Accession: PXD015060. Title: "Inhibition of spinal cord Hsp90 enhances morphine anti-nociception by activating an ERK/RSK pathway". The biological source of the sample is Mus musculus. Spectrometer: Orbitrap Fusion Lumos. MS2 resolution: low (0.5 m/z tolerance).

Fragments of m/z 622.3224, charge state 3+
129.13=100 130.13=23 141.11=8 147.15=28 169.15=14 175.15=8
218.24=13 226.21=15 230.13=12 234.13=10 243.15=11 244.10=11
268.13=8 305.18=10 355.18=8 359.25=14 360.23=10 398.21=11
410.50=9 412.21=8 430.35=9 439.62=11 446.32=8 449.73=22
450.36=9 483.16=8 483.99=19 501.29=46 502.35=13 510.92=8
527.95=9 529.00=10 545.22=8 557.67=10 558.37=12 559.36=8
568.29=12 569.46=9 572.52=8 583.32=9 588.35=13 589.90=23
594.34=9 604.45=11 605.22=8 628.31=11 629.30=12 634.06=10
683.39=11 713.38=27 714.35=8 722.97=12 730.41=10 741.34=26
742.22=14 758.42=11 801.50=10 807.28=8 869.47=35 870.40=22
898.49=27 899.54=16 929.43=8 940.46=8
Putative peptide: ADSRES[Phospho]LKPATKPVASK (strong) or ADS[Phospho]RESLKPATKPVASK (very weak)
These differ only in where the modification sits.
Modifications: phosphorylation on S6
Elemental formula: C76H134N23O29P
Monoisotopic mass: 1863.9455 Da
Precursor mass error: -0.1 ppm
Organism: Mus musculus
Precursor neutral mass: 1863.945 Da
Residues the ladder does not order: A1-K8, P13-V14
Peak annotations for the leading candidate: 147.15 y1; 234.13 y2; 305.18 y3; 501.29 y5; 629.30 y6; 730.41 y7; 801.50 y8; 268.13 y8^3; 898.49 y9; 449.73 y9^2; 568.29 b10^2; 129.13 y1-H2O; 483.16 y5-H2O; 713.38 y7-NH3; 412.21 b4-H2O; 628.31 b6-H3PO4; 741.34 b7-H3PO4; 869.47 b8-H3PO4; 634.06 b12-H3PO4^2; 430.35 b4 or y12-H2O^3; 483.99 b9-H3PO4^2 or b8^2; 589.90 precursor-H3PO4^3; 502.35 y5 isotope; 714.35 y7-NH3 isotope; 742.22 b7-H3PO4 isotope; 870.40 b8-H3PO4 isotope; 899.54 y9 isotope